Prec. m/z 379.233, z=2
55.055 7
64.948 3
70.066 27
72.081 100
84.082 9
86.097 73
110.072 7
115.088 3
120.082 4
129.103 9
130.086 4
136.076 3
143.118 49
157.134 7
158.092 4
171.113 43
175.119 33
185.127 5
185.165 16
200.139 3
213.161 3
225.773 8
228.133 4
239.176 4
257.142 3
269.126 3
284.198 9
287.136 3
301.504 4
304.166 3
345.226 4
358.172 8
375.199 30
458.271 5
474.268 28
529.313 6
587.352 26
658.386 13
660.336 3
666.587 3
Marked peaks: y1 at 175.119; y3 at 375.199; y4 at 474.268; y5 at 587.352; y6 at 658.386; b2 at 171.113; b3 at 284.198; y1-NH3 at 158.092; y2-NH3 at 287.136; y3-NH3 at 358.172; a2 at 143.118; internal AL-CO at 157.134; internal AL at 185.127; internal LV-CO at 185.165; internal LV at 213.161; immonium V at 72.081; immonium L/I at 86.097
First choice: VALVAER
Match confidence: 99%
PTMs: none
Formula: C33H60N10O10
Explained intensity: 78%
Cleavages seen: 5 of 6
Protein match: Beta sliding clamp (dnaN, A0ABY6IBE1)

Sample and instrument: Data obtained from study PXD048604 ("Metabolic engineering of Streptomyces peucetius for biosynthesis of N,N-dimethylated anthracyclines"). Taxon: Streptomyces peucetius subsp. caesius. The industrial Streptomyces peucetius strain G001 was engineered with aclarubicin and rhodomycin pathway genes and a dnrS deletion to produce N,N-dimethylated anthracyclines. Label-free quantitative proteomics of the engineered strain MAG304, grown in E1 medium and harvested after 2, 3 or 4 days, was used to check whether the P450 DoxA is abundant enough. Proteolysis: trypsin. Spectra from Q Exactive HF, fragmentation method HCD.